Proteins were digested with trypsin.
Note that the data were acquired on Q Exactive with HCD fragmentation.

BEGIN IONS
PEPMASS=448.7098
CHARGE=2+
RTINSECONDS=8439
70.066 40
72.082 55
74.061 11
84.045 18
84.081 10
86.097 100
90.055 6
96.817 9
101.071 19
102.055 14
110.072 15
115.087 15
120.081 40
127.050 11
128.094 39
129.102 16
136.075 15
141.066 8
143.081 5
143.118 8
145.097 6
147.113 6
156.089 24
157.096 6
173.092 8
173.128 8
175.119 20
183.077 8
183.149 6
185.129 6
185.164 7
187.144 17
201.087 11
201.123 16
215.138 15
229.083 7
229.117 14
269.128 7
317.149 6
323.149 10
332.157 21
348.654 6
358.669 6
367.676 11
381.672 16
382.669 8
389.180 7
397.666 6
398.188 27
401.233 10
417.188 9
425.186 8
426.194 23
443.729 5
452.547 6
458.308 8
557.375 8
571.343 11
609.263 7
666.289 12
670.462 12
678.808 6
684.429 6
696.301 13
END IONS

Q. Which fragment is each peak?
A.
175.12: y1
609.26: y5
696.30: y6
348.65: y6++
398.19: y7++
201.12: b2
389.18: y7-H2O++
74.06: a1
173.13: a2
72.08: Imm-V
84.05: Imm-E-H2O
102.06: Imm-E

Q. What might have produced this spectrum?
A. TVSSMESR
Confidence: 95%